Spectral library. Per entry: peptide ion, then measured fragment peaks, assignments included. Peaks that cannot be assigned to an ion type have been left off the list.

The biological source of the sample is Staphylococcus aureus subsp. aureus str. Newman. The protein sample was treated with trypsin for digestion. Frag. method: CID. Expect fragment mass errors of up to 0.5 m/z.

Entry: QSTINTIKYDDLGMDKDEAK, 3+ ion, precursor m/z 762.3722
329.23 15 y_3-H2O
347.16 16 y_3
503.88 62 y_9++
561.26 21 y_10++
590.30 16 y_5
631.53 17 b_11-H2O++
730.40 82 a_7
839.61 14 b_15-H2O++
871.71 35 y_15++
893.51 32 y_8
928.70 41 y_16++
970.41 19 b_17++
985.41 15 y_17++
1006.68 28 y_9
1025.76 100 b_18-H2O++
1034.68 48 b_18++
1070.27 29 b_19++ or y_19-H2O++
Posterior probability: 0.99

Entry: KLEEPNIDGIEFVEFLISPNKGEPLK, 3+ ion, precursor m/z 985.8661
357.35 11 y_3
500.33 12 b_4
807.78 13 b_14++
882.58 29 y_8
883.69 9 y_8 isotope
939.56 22 b_8
969.59 51 y_9
970.66 14 y_9 isotope
1009.34 34 y_18++
1066.89 14 y_19++
1082.79 26 y_10
1083.77 10 y_10 isotope
1109.53 37 b_10
1110.46 10 b_10 isotope
1180.43 18 y_21++
1195.82 16 y_11
1229.01 100 y_22++
1293.59 11 y_23++
1300.49 51 b_23++
1342.91 9 y_12
1349.01 13 b_24++ or y_24-H2O++
1358.16 18 y_24++
1405.61 14 b_25++ or y_25-H2O++
1484.97 10 b_13
Posterior probability: 0.99

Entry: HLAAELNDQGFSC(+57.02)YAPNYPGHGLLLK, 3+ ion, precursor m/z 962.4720
605.17 22 y_11++
635.40 4 b_6
834.68 22 y_8
835.58 7 y_8 isotope
845.76 5 y_15++
864.56 9 b_8
992.58 8 b_9
993.69 6 b_9 isotope
1011.85 8 y_18++
1026.73 9 b_18++
1126.41 9 y_20++
1182.60 4 y_21++
1208.76 47 y_11
1209.82 27 y_11 isotope
1247.54 8 y_22++
1257.53 6 b_23++
1261.82 5 y_12-H2O
1279.75 14 y_12
1280.83 5 y_12 isotope
1282.99 17 y_23++
1313.67 10 b_24++
1318.51 100 y_24++
1370.61 9 b_25++
1375.09 7 y_25++
1606.89 6 b_14
1677.92 10 b_15
1678.86 12 b_15 isotope
Posterior probability: 0.99

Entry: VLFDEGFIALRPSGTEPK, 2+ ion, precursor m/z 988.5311
715.43 49 y_7
751.60 83 y_14++
871.61 43 y_8
882.72 65 y_16++
979.32 100 precursor-H2O++
1055.59 97 y_10
1056.70 26 y_10 isotope
1168.78 43 y_11
1261.76 48 b_11
1315.89 28 y_12
1372.91 39 y_13
1732.98 91 b_16
1734.03 47 b_16 isotope
Posterior probability: 0.99

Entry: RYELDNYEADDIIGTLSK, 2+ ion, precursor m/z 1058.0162
449.31 9 b_3
505.37 21 y_5
618.39 15 y_6
660.53 11 b_5-NH3
677.37 100 b_5
678.46 24 b_5 isotope
731.59 47 y_7
732.57 10 y_7 isotope
846.61 44 y_8
847.57 19 y_8 isotope
954.53 31 b_7
955.61 9 b_7 isotope
961.65 17 y_9
1032.49 33 y_10
1033.64 14 y_10 isotope
1049.34 20 precursor-H2O++
1083.55 50 b_8
1084.63 17 b_8 isotope
1154.71 24 b_9
1269.62 61 b_10
1270.71 32 b_10 isotope
1384.62 93 b_11
1385.64 73 b_11 isotope
1438.79 60 y_13
1439.76 33 y_13 isotope
1480.75 9 b_12-NH3
1497.78 52 b_12
1498.80 38 b_12 isotope
1610.88 68 b_13
1611.85 47 b_13 isotope
1667.84 24 b_14
1750.90 17 b_15-H2O
1751.96 10 b_15-H2O isotope
1768.97 15 b_15
1882.02 23 b_16
1883.06 13 b_16 isotope
1969.07 12 b_17
Posterior probability: 0.99